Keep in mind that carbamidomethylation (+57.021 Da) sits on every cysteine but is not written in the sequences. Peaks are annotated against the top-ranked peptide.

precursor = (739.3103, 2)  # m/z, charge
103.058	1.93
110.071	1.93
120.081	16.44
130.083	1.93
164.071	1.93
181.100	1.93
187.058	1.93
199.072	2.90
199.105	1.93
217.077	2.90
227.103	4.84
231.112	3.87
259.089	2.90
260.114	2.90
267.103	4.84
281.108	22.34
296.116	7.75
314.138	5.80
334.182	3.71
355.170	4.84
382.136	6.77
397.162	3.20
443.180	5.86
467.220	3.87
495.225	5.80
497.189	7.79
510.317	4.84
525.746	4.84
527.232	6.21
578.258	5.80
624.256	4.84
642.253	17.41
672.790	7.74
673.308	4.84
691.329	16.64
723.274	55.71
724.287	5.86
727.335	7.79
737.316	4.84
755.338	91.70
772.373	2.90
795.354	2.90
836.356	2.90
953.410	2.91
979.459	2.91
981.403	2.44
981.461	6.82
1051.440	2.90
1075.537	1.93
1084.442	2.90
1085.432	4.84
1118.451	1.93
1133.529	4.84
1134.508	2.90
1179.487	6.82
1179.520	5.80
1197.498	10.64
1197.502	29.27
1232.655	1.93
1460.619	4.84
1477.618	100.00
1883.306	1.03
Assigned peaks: y2 +FD = 281.108; y4 +SE = 497.189; y6 +PE = 723.274; y7 +I = 836.356; b4 = 527.232; b5 +D = 642.253; b6 +I = 755.338; b10 = 1197.502; b11++ +F = 672.790; b5-CH4SO = 578.258; b5-H2O = 624.256; b6-H2O = 737.316; b10-H2O = 1179.487; precursor = 1477.618; int(PE-CO) = 199.105; int(PE) = 227.103; int(HED) = 382.136; immonium H = 110.071; immonium F = 120.081
Putative peptide: LM[+15.9949]HEDIPESEFD
Match probability: 95%
Formula: C63H92N14O25S; Theoretical neutral mass: 1476.6079 Da; Explained intensity: 68%; Bonds covered: 6 of 11; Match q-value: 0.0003; Precursor neutral mass: 1476.606 Da; Peptide ends: one end was not made by the enzyme; Residues the ladder does not order: L1-E4, P7-E8, S9-E10

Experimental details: Sample details: organism: Physcomitrella patens. The protease used was trypsin. Spectra from TripleTOF 5600.